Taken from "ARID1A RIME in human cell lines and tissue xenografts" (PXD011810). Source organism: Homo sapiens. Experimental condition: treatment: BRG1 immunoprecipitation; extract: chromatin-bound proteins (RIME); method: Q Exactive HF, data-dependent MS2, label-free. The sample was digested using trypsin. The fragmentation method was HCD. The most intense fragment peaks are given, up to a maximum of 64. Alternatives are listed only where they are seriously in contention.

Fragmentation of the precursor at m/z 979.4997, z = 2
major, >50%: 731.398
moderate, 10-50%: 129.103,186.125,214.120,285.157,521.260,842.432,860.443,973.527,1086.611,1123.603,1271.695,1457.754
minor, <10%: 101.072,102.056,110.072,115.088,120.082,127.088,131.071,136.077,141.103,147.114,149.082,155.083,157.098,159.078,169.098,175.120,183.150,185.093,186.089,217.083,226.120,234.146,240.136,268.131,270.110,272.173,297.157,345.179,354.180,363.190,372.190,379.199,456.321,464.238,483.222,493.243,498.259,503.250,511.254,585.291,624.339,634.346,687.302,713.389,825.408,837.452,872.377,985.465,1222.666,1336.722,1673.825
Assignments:
ion	m/z
y1+	147.114
y2+	234.146
y3+	363.190
y4+	464.238
y5+	521.260
y6+	634.346
y7+	731.398
y8+	860.443
y9+	973.527
y10+	1086.611
y12+	1271.695
y14+	1457.754
y16+	1673.825
b2+	214.120
b3+	285.157
b4+	372.190
b7+	687.302
b9+	872.377
b10+	985.465
y1-H2O+	129.103
y3-H2O+	345.179
y5-H2O+	503.250
y7-H2O+	713.389
y8-H2O+	842.432
b3-NH3+	268.131
b4-H2O+	354.180
b5-H2O+	483.222
a2+	186.125
int AS	159.078
int GQ	186.089
int SE	217.083
int PIGTE	498.259
int PIGTES	585.291
imm Q	101.072
imm E	102.056
Sequence: NVASEGEGQILEPIGTESK
Confidence in the match: 99%
Close rivals: none
Chemical formula: C82H136N22O33; Calculated monoisotopic mass: 1956.9640 Da; Error: +10.6 ppm; Intensity explained: 75%; Bonds covered: 15 of 18; From protein: Zinc finger transcription factor Trps1 (TRPS1, Q9UHF7); Observed mass: 1956.985 Da; Order taken from the database: N1-V2, G6-E7, G8-Q9